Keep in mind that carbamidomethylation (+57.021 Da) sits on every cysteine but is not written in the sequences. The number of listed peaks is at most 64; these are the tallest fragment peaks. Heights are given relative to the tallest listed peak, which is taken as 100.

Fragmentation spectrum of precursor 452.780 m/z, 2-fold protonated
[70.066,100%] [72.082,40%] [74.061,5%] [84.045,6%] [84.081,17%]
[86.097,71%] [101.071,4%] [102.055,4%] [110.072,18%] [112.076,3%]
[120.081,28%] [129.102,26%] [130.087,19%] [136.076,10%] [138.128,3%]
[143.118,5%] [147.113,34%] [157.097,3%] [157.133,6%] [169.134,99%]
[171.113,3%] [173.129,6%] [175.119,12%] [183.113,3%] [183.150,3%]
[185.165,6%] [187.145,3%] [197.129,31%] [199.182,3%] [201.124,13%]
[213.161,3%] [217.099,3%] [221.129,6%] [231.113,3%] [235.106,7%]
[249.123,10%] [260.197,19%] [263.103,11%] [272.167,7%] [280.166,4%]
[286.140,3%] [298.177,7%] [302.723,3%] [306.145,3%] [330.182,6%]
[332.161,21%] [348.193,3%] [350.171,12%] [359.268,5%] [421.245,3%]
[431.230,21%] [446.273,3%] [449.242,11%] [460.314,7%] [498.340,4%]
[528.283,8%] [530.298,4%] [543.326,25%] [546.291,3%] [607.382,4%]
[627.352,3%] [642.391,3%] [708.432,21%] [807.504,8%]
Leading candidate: PVTFTVIK
Match probability: 99%
Mods: none
Backbone bonds with an ion: 7 of 7
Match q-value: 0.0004
Peak annotations: y1+ at 147.11, y2+ at 260.20, y3+ at 359.27, y4+ at 460.31, y5+ at 607.38, y6+ at 708.43, y7+ at 807.50, b2+ at 197.13, b3+ at 298.18, b5+ at 546.29, y1-H2O+ at 129.10, y1-NH3+ at 130.09, b3-H2O+ at 280.17, b5-H2O+ at 528.28, b6-H2O+ at 627.35, a2+ at 169.13, internal VT-CO at 173.13, internal VT-H2O at 183.11, internal VI-CO at 185.17, internal VT at 201.12, internal VI at 213.16, internal TF-CO at 221.13, internal TF-H2O at 231.11, internal TF at 249.12, internal VTF-H2O at 330.18, internal TFT-H2O at 332.16, internal VTF at 348.19, internal TFT at 350.17, internal VTFT at 449.24, P immonium at 70.07, V immonium at 72.08, T immonium at 74.06, K-NH3 immonium at 84.08, L/I immonium at 86.10, F immonium at 120.08

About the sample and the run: The study covers Caenorhabditis elegans and Homo sapiens. The proteins were cleaved with trypsin. Run on Q Exactive HF, fragmented with HCD.